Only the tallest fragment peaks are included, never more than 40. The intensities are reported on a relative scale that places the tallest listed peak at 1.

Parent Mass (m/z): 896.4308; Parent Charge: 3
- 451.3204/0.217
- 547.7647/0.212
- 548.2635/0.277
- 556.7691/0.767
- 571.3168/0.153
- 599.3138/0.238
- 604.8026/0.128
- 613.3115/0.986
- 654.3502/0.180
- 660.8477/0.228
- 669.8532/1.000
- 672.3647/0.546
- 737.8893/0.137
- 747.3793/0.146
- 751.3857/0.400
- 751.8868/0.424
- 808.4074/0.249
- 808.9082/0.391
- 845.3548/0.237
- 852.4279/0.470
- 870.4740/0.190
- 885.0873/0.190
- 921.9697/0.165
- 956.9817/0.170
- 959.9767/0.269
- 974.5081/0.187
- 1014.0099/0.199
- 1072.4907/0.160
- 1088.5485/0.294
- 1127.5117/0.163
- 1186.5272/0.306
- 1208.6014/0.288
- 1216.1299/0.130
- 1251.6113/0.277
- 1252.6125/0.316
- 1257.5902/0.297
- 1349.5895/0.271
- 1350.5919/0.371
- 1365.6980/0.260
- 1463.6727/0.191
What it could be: {"(tmtpro)-EHTPNNDILYNNIS(ph)NEFIR": "almost certain"}
Modified residues: a TMTpro tag on the N-terminus and phosphorylation on S14 | Chemical formula: C108[13C]7H177N30[15N]2O40P | Theoretical neutral mass: 2686.2713 Da | Share of listed intensity explained: 73% | Backbone bonds with an ion: 9 of 18 | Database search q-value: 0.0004 | Taxon: Plasmodium falciparum | Precursor neutral mass: 2686.271 Da
Identified fragments:
- 451.3204/0.217 (?)
- 547.7647/0.212 (b7-H2O++)
- 548.2635/0.277 (b7-H2O++ M+1)
- 556.7691/0.767 (b7++)
- 571.3168/0.153 (b2+)
- 599.3138/0.238 (?)
- 604.8026/0.128 (b8-NH3++)
- 613.3115/0.986 (b8++)
- 654.3502/0.180 (b3-H2O+)
- 660.8477/0.228 (b9-H2O++)
- 669.8532/1.000 (b9++)
- 672.3647/0.546 (b3+)
- 737.8893/0.137 (?)
- 747.3793/0.146 (y6-H3PO4+)
- 751.3857/0.400 (b10++)
- 751.8868/0.424 (b10++ M+1)
- 808.4074/0.249 (b11++)
- 808.9082/0.391 (b11++ M+1)
- 845.3548/0.237 (y6+)
- 852.4279/0.470 (?)
- 870.4740/0.190 (?)
- 885.0873/0.190 (?)
- 921.9697/0.165 (b13++)
- 956.9817/0.170 (?)
- 959.9767/0.269 (?)
- 974.5081/0.187 (y8-H3PO4+)
- 1014.0099/0.199 (?)
- 1072.4907/0.160 (y8+)
- 1088.5485/0.294 (y9-H3PO4+)
- 1127.5117/0.163 (y18++)
- 1186.5272/0.306 (y9+)
- 1208.6014/0.288 (?)
- 1216.1299/0.130 (?)
- 1251.6113/0.277 (y10-H3PO4+)
- 1252.6125/0.316 (y10-H3PO4+ M+1)
- 1257.5902/0.297 (?)
- 1349.5895/0.271 (y10+)
- 1350.5919/0.371 (y10+ M+1)
- 1365.6980/0.260 (?)
- 1463.6727/0.191 (?)

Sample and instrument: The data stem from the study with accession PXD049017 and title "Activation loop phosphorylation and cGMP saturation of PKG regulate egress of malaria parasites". Taxonomy: Plasmodium falciparum 3D7. Protease used: trypsin. Recorded with CID fragmentation (instrument: Orbitrap Eclipse).